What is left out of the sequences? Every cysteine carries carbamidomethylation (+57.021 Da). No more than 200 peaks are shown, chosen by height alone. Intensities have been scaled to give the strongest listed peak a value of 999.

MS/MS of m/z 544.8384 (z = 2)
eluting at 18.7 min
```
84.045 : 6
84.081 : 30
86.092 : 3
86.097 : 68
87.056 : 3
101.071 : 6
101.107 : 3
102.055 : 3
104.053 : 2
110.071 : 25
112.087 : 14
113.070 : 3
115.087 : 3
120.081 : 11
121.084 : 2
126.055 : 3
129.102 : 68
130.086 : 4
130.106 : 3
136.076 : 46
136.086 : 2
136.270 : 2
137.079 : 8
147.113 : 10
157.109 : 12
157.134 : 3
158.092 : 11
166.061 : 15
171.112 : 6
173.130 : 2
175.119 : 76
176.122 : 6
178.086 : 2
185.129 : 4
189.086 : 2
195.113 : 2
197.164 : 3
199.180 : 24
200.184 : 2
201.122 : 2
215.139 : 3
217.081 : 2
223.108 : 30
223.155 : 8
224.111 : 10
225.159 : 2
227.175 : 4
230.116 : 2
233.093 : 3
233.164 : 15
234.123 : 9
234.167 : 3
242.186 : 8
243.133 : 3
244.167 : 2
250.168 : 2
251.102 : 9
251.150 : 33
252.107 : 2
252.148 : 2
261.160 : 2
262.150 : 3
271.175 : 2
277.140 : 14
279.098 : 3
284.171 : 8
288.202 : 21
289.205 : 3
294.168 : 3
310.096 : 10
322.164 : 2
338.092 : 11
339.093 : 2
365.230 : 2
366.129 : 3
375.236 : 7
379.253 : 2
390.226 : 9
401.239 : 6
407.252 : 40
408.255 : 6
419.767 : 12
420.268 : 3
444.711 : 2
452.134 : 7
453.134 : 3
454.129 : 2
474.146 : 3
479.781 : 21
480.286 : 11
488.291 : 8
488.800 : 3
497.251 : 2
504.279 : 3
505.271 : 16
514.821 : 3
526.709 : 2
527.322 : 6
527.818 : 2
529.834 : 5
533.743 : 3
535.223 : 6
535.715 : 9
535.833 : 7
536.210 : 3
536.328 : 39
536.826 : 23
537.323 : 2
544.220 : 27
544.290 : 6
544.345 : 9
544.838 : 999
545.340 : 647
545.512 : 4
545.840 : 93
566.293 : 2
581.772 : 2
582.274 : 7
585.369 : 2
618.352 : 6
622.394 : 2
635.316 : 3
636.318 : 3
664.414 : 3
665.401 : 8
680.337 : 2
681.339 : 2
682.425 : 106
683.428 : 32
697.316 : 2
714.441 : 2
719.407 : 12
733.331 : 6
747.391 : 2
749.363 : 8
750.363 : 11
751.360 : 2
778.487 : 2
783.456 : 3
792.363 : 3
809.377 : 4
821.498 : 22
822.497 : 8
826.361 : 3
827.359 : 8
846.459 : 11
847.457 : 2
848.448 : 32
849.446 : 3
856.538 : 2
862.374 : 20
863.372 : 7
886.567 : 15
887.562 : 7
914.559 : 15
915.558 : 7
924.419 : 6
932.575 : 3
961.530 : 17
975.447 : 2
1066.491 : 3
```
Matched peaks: y1 (175.119) | y2 (288.202) | y3 (375.236) | y5 (585.369) | y6 (682.425) | y7++ (419.767) | y8++ (488.291) | b2 (251.150) | b3 (407.252) | b6 (714.441) | b7++ (401.239) | b8 (914.559) | y1-H2O (157.109) | y1-NH3 (158.092) | y2-NH3 (271.175) | y6-H2O (664.414) | y6-NH3 (665.401) | y7-NH3 (821.498) | y8-NH3++ (479.781) | b3-NH3 (390.226) | b7-H2O (783.456) | a2 (223.155) | a3 (379.253) | a8 (886.567) | precursor-H2O++ (535.833) | precursor-NH3++ (536.328) | precursor++ (544.838) | internal-LS-CO (173.130) | internal-PP (195.113) | internal-LS (201.122) | internal-HR (294.168) | imm L/I (86.097) | imm H (110.071) | imm R-NH3 (112.087) | y1 iso1 (176.122) | y2 iso1 (289.205) | b3 iso1 (408.255) | y7++ iso1 (420.268) | y8-NH3++ iso1 (480.286) | precursor-NH3++ iso1 (536.826) | precursor-NH3++ iso2 (537.323) | precursor++ iso1 (545.340) | precursor++ iso2 (545.840) | y6 iso1 (683.428) | y7-NH3 iso1 (822.497) | b8 iso1 (915.558)
First choice: IHRPPLSLR
Posterior probability: 99%
Elemental formula: C49H85N17O11
Error: +0.7 ppm
Share of listed intensity explained: 76%
Source protein: Large ribosomal subunit protein eL18 (NEZAVI_LOCUS7812, A0A9P0H9X4)
Residues: 56-64
Organism: Nezara viridula
Observed mass: 1087.662 Da
Order not shown by the fragments: P5-L6

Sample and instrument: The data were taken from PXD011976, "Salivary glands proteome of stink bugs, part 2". Species of origin: Nezara viridula. The sample: material: salivary glands; sex and stage: mature female; extract: soluble protein extract, trypsin digest. The digesting enzyme was trypsin. Acquired on Q Exactive Plus.